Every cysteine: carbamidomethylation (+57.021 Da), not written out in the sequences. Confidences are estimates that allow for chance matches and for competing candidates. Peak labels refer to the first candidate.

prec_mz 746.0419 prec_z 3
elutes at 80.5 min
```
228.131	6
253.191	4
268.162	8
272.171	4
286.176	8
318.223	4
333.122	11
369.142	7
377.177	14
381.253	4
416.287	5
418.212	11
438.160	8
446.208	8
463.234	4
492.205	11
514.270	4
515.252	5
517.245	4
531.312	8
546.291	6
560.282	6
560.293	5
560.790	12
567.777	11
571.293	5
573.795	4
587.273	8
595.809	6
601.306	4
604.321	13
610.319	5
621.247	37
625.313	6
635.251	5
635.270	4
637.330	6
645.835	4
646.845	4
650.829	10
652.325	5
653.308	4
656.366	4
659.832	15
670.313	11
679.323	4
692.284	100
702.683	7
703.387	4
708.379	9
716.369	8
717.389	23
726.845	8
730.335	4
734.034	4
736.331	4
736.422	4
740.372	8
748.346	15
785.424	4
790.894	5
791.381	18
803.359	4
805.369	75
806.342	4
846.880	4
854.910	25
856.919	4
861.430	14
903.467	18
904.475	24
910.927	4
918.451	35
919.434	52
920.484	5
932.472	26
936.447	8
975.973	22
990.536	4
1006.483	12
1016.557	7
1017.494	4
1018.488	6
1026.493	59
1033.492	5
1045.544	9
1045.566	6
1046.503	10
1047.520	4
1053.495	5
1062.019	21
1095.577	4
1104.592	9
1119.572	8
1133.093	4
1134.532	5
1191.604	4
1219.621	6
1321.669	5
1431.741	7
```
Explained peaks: y3+ +SDR (377.177), y4+ +D (492.205), y5+ +E (621.247), y6+ +A (692.284), y7+ +I (805.369), y8+ +L (918.451), y9+ +Q (1046.503), y12++ +AE[Cation:Na]A (670.313), y13++ +L (726.845), y14++ +Q (790.894), y15++ +Q (854.910), y16++ +E (919.434), y17++ +L (975.973), y18++ +T (1026.493), y19++ +A (1062.019), b3+ +IAT (286.176), b6+ +LEQ (656.366), b10+ (1119.572), b13+ +AQL (1431.741), y9-NH3++ (515.252), y16-NH3++ (910.927), y18-H2O++ (1017.494), y19-NH3++ (1053.495), b3-H2O+ (268.162), b4-H2O+ (381.253), precursor-NH3+++ (740.372)
Peptide: IATLEQQLAEAQLIAEDSDR with a sodium ion in place of a proton (+21.982 Da); the site is not settled
ID confidence: very likely, 90%
Observed mass: 2235.104 Da

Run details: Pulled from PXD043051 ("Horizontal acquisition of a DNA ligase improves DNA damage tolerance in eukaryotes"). The sample under study is from Adineta vaga. Sample conditions: material: whole animal soluble protein extract. Proteolytic enzyme: trypsin. Which instrument? timsTOF Pro.